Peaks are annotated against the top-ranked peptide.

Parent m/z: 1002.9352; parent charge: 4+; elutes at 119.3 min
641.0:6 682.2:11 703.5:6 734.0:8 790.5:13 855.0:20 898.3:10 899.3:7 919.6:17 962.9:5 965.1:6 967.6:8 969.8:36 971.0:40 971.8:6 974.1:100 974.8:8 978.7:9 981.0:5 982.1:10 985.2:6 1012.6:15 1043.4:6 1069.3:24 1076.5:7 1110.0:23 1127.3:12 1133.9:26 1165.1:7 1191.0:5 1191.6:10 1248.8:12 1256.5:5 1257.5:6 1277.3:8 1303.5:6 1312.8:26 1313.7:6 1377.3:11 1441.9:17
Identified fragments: 641.0 b9++ | 682.2 y6+ | 734.0 b11++ | 790.5 b12++ | 855.0 b13++ | 898.3 y8+ | 899.3 y8+ 13C | 919.6 b14++ | 978.7 precursor-H3PO4++++ | 1012.6 b16++ | 1069.3 b17++ | 1127.3 y10+ | 1133.9 b18++ | 1191.0 b19++ | 1248.8 b20++ | 1256.5 y11+ | 1277.3 b21++ | 1303.5 b22-H2O++ | 1312.8 b22++ | 1377.3 b23++ | 1441.9 b24++
Candidate: [+229.1629]-LPLPDDREDGELEEGELEDDGAEETQDTS[+79.9663]GGPER [moderate]; else [+229.1629]-LPLPDDREDGELEEGELEDDGAEETQDT[+79.9663]SGGPER [very weak]; else [+229.1629]-LPLPDDREDGELEEGELEDDGAEET[+79.9663]QDTSGGPER [very weak]
Source protein: Zinc finger CCCH domain-containing protein 4 (ZC3H4, Q9UPT8)
Location: 48-81
Observed mass: 4007.712 Da

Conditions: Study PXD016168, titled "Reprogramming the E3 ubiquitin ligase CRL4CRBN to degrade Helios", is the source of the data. The sample was taken from Homo sapiens. Peptides were produced with trypsin as the protease. Acquisition: CID on Orbitrap Fusion Lumos. MS2 resolution: low (0.5 m/z tolerance).